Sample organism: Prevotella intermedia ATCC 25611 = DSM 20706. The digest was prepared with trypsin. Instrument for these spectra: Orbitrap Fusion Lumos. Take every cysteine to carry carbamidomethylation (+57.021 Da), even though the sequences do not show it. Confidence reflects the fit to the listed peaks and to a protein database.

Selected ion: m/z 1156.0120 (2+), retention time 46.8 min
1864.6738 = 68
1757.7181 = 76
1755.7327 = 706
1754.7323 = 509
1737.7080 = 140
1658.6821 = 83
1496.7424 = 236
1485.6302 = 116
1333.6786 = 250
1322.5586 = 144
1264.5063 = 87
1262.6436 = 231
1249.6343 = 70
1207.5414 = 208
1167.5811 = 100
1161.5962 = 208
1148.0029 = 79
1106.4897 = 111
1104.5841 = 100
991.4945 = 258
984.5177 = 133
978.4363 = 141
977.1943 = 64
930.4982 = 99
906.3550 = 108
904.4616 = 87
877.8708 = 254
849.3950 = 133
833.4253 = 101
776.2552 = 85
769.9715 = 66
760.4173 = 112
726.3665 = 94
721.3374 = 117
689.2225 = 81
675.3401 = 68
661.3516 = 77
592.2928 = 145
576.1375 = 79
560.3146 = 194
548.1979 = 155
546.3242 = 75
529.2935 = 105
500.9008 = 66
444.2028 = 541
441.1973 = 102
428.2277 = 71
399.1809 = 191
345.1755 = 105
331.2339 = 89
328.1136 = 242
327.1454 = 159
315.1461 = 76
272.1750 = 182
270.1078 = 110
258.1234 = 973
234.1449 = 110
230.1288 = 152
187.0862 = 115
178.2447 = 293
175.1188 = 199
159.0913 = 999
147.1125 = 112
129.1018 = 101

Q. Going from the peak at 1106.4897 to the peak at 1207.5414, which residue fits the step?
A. The residue matching the gap of 101.0517 is threonine (T), residue mass 101.0477.

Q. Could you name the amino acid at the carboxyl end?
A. Lysine, K.

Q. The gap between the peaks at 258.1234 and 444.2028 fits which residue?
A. The difference is 186.0794, which corresponds to tryptophan (W), residue mass 186.0793.

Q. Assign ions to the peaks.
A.
129.1018: y1-18
147.1125: y1
159.0913: imm W
230.1288: a2
234.1449: y2
258.1234: b2
270.1078: int. PGD
345.1755: y3-18
444.2028: b3
548.1979: int. PGDYD
592.2928: y5
721.3374: y6
849.3950: y7
877.8708: y15^2
978.4363: y8
1106.4897: y9
1207.5414: y10
1322.5586: y11
1485.6302: y12
1737.7080: y15-17
1754.7323: y15
1755.7327: y15 isotope

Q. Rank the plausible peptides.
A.
1) AWWLPGDYDTQEQETQESK 99%